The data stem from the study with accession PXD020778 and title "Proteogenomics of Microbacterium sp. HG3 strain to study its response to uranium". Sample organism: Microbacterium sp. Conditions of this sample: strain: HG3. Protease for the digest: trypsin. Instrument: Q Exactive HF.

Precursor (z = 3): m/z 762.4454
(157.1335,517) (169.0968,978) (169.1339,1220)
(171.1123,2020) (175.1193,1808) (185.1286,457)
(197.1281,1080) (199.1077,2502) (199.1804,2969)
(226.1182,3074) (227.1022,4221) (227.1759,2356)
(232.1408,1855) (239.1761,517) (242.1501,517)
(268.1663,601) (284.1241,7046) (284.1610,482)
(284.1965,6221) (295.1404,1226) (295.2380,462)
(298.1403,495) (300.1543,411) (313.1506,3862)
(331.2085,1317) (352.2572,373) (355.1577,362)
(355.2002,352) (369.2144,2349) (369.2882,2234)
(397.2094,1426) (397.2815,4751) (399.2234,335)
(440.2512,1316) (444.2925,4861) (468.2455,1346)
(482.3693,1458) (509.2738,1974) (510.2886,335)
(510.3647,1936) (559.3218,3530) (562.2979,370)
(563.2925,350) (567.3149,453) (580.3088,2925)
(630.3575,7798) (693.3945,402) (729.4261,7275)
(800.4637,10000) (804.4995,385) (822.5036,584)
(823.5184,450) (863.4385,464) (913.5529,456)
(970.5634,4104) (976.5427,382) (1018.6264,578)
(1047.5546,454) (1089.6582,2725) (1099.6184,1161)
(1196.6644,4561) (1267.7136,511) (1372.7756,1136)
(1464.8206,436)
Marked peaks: y1 +R (175.1193) | y2 +G (232.1408) | y3 +V (331.2085) | y4 +L (444.2925) | y5 +D (559.3218) | y6 +A (630.3575) | y7 +V (729.4261) | y8 +A (800.4637) | y9 +I (913.5529) | y10 +G (970.5634) | y11 +E (1099.6184) | y12 +P (1196.6644) | y13 +A (1267.7136) | b2 +IL (227.1759) | b3 +G (284.1965) | b4 +L (397.2815) | b5 +L (510.3647) | b8 +PQS (822.5036) | b10 +PV (1018.6264) | b11 +A (1089.6582) | b14 +PEG (1372.7756) | b8-H2O (804.4995) | a2 (199.1804) | a4 (369.2882) | a5 (482.3693) | int. IA-CO (157.1335) | int. AP (169.0968) | int. PV-CO (169.1339) | int. LG (171.1123) | int. IA (185.1286) | int. PV (197.1281) | int. PE-CO (199.1077) | int. PQ (226.1182) | int. PE (227.1022) | int. GIA (242.1501) | int. PVA (268.1663) | int. PEG (284.1241) | int. SPV (284.1610) | int. PQS-H2O (295.1404) | int. APE (298.1403) | int. EGI (300.1543) | int. PQS (313.1506) | int. SPVA (355.2002) | int. VAPE (397.2094) | int. VADL (399.2234) | int. PEGIA (468.2455) | int. PQSPV (509.2738) | int. PEGIAV (567.3149) | int. PQSPVA (580.3088)
Best match: ILGLLPQSPVAPEGIAVADLVGR, probability 99%
PTMs: none; Monoisotopic mass: 2284.3155 Da; Precursor mass error: -0.5 ppm; Observed mass: 2284.314 Da